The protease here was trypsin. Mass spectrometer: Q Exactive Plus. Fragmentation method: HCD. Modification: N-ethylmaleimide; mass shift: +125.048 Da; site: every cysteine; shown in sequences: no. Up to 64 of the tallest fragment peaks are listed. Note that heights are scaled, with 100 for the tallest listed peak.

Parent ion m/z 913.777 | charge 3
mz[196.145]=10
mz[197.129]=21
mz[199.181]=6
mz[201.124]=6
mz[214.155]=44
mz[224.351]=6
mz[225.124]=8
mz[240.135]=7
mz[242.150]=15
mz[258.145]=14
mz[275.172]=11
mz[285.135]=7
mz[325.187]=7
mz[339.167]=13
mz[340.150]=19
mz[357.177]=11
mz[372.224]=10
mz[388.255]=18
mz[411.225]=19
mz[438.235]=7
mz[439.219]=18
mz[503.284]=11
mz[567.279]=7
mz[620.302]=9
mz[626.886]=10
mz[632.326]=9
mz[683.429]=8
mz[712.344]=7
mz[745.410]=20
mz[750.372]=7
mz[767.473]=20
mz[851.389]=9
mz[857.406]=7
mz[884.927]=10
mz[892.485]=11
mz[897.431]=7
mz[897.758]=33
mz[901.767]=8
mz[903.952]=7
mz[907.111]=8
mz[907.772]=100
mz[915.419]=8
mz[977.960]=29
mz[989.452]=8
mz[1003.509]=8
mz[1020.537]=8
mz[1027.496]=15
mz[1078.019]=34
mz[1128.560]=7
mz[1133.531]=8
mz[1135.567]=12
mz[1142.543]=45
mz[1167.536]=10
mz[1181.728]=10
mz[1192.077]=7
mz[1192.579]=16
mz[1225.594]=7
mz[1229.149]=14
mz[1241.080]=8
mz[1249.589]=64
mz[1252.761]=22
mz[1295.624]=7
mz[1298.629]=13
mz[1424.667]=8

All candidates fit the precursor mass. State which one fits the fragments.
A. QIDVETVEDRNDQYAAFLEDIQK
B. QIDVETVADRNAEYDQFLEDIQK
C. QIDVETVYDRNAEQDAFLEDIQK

Answer B: QIDVETVADRNAEYDQFLEDIQK. Series b and y, matched ions: 14 for A, 18 for B and 14 for C.

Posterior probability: 99%
Peaks accounted for: [(275.17, "y2"), (388.26, "y3"), (503.28, "y4"), (632.33, "y5"), (745.41, "y6"), (892.49, "y7"), (1020.54, "y8"), (1135.57, "y9"), (1298.63, "y10"), (884.93, "y14 2+"), (977.96, "y16 2+"), (1027.50, "y17 2+"), (1078.02, "y18 2+"), (1142.54, "y19 2+"), (1192.08, "y20 2+"), (1249.59, "y21 2+"), (242.15, "b2"), (357.18, "b3"), (258.15, "y2-NH3"), (1003.51, "y8-NH3"), (1133.53, "y19-H2O 2+"), (1241.08, "y21-NH3 2+"), (225.12, "b2-NH3"), (339.17, "b3-H2O"), (340.15, "b3-NH3"), (438.24, "b4-H2O"), (439.22, "b4-NH3"), (567.28, "b5-H2O"), (1295.62, "b12-NH3"), (1424.67, "b13-NH3"), (712.34, "b13-H2O 2+"), (851.39, "b15-H2O 2+"), (915.42, "b16-H2O 2+"), (989.45, "b17-NH3 2+"), (1167.54, "b20-H2O 2+"), (214.16, "a2"), (907.77, "precursor-H2O 3+"), (201.12, "int TV"), (1192.58, "y20 2+ 13C")]